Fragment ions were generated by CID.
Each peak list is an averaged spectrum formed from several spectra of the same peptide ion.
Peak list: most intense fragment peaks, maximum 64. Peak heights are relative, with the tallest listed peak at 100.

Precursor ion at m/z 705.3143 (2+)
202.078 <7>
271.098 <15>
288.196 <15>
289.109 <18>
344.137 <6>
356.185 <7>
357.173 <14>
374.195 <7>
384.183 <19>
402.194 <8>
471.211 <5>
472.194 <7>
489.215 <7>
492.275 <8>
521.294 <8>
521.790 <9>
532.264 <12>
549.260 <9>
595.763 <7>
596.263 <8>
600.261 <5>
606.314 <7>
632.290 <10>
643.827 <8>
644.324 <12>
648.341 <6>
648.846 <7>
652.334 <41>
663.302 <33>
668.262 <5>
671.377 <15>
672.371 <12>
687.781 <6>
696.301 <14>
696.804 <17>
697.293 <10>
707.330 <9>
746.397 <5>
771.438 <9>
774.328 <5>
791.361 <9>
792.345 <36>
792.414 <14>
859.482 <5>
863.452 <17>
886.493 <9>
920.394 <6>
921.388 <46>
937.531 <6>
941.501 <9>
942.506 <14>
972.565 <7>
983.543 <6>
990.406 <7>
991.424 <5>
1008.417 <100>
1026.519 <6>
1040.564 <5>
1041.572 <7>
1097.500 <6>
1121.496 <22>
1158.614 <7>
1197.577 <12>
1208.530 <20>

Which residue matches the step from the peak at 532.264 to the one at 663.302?
The gap amounts to 131.038; the matching residue is methionine (M) at residue mass 131.040.

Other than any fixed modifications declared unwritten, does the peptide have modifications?
The answer is no.

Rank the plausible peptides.
SNSLSEEMEDLR
Conf.: 0.99

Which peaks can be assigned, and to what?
{"1008.417": "y8", "921.388": "y7", "792.345": "y6", "663.302": "y5", "1121.496": "y9", "1208.530": "y10", "384.183": "b4-18", "289.109": "b3", "696.804": "precursor-18^2+ iso1", "271.098": "b3-18", "288.196": "y2", "696.301": "precursor-18^2+", "532.264": "y4", "402.194": "b4", "596.263": "y10-17^2+", "489.215": "b5", "595.763": "y10-18^2+", "202.078": "b2", "374.195": "a4", "990.406": "y8-18", "472.194": "b5-17", "600.261": "b6-18", "991.424": "y8-18 iso1", "471.211": "b5-18", "774.328": "y6-18"}

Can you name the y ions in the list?
y2, y4, y5, y6, y7, y8, y9 and y10.

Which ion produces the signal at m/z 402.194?
m/z 402.194 corresponds to b4, i.e. the first 4 residues (SNSL), charge 1+.

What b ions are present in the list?
b2, b3, b4 and b5.